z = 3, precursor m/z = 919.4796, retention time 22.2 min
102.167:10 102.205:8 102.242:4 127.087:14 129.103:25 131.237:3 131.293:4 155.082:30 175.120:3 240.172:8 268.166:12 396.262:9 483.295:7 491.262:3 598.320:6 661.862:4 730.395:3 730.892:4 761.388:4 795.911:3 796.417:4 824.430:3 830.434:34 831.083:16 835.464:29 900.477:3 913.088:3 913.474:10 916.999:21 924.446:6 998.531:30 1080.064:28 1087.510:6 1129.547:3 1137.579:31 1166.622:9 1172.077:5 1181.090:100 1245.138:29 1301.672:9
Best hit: unknown
Measured neutral mass: 2755.417 Da

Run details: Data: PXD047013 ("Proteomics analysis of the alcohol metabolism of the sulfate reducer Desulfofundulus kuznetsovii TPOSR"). Sampled organism(s): Desulfofundulus sp. TPOSR. Experimental condition: strain: TPOSR (DSM 110707); genome: GCF_011393055.1; material: cells; treatment: lactate (20 mM) as electron donor; time: mid-exponential phase. Protein cleavage by trypsin. The peptide ions were fragmented by HCD; the mass spectrometer was Orbitrap Exploris 480.